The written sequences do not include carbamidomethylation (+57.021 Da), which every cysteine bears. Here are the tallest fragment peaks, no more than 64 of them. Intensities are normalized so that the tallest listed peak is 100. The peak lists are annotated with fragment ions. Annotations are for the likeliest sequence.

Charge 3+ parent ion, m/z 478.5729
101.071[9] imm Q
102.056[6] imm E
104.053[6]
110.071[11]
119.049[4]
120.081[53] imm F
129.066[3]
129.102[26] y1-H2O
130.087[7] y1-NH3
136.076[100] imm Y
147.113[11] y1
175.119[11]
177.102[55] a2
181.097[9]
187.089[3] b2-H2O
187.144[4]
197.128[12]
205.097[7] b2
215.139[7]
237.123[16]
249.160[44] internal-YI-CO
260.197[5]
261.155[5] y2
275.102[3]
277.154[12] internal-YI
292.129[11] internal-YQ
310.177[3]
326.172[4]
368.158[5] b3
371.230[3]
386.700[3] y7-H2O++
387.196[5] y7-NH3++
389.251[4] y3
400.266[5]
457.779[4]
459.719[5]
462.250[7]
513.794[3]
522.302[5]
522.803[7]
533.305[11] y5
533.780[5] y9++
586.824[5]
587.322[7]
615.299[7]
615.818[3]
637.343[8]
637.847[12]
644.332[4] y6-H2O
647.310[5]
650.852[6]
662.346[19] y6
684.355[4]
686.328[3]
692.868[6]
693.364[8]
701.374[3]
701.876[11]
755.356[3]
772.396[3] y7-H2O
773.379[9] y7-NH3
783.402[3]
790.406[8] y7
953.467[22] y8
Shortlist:
* GFYIYQEGSKNK - 0.99
Modified residues: none | Formula: C66H96N16O20 | Calculated mass: 1432.6987 Da | Error: -1.3 ppm | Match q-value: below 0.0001 | Protein: Trifunctional enzyme subunit alpha, mitochondrial (Hadha, Q8BMS1) | Protein positions: 635-646 | Protein's organism: Mus musculus | Neutral mass: 1432.697 Da | Stretches of unproven order: G1-F2, G8-S9

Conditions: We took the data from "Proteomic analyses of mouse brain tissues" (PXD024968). The specimen is from Mus musculus. Cleavage enzyme: trypsin. Peptides were fragmented with HCD and the spectra were recorded on Q Exactive HF.